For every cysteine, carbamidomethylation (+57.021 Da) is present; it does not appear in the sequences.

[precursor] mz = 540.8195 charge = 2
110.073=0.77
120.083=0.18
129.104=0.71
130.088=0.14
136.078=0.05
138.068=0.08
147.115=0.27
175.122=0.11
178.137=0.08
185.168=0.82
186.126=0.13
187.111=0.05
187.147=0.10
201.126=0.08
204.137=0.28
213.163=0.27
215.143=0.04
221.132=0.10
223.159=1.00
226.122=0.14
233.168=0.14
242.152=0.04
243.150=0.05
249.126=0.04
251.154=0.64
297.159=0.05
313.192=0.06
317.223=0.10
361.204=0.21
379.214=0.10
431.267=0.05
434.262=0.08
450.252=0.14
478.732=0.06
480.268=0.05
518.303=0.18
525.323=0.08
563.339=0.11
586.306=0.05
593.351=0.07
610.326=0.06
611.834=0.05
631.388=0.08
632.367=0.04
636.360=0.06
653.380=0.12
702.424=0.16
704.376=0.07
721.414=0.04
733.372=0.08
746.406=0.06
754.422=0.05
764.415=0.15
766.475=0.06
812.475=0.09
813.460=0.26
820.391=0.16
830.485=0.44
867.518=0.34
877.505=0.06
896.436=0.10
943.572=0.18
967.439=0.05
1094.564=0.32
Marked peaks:
y1 +K	147.115
y2 +G	204.137
y3 +L	317.223
y4 +N	431.267
y5 +S	518.303
y6 +I	631.388
y7 +A	702.424
y8 +Q	830.485
y9 +I	943.572
b2 +HI	251.154
b3 +Q	379.214
b4 +A	450.252
b5 +I	563.339
b7 +SN	764.415
b8 +L	877.505
y1-H2O	129.104
y1-NH3	130.088
y2-H2O	186.126
y2-NH3	187.111
y8-H2O	812.475
y8-NH3	813.460
b3-H2O	361.204
b6-H2O	632.367
b7-H2O	746.406
a2	223.159
internal IS	201.126
internal IQ	242.152
internal IQA	313.192
immonium H	110.073
Match: HIQAISNLGK
ID confidence: very strong, 99%
Precursor mass error: +14.5 ppm
Backbone bonds with an ion: 9 of 9
Source protein: RNA polymerase subunit sigma-70 (deoR, A0A1D2LIC1)
Residues: 191-200
Species: Brochothrix thermosphacta
Neutral mass: 1079.624 Da
Residues the ladder does not order: none

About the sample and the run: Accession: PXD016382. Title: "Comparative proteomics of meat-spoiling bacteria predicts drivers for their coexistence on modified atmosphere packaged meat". Conditions of this sample: material: bacterial cells; medium: meat simulation medium; time: exponential growth phase. Digestion of the proteins employed trypsin. Instrument: Q Exactive HF-X, HCD.